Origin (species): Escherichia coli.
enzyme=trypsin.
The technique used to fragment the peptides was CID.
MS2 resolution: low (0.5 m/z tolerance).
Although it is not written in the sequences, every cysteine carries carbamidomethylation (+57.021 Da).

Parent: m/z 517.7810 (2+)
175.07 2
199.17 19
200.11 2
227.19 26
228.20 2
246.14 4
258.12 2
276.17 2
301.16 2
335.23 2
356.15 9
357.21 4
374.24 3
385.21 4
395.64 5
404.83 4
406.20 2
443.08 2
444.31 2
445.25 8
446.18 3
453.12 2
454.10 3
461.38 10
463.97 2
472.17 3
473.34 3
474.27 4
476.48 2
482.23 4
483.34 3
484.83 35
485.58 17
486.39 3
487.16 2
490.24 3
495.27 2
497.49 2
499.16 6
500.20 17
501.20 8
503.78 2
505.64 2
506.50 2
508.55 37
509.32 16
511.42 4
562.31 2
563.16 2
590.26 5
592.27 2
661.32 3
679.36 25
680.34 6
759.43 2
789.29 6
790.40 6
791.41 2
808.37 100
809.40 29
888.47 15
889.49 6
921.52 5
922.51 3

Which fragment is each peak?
{"246.14": "y2", "374.24": "y3", "445.25": "y4", "592.27": "y5", "679.36": "y6", "808.37": "y7", "921.52": "y8", "461.38": "y8++", "227.19": "b2", "356.15": "b3", "590.26": "b5", "789.29": "b7", "888.47": "b8", "199.17": "a2", "562.31": "a5", "508.55": "prec-H2O++", "446.18": "y4 iso1", "680.34": "y6 iso1", "809.40": "y7 iso1", "889.49": "b8 iso1", "922.51": "y8 iso1"}

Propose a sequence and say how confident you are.
ILESM(ox)AQVK (confidence 0.99)

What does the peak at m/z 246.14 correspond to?
The ion observed at m/z 246.14 is y2. It represents the last 2 residues (VK), charge 1+.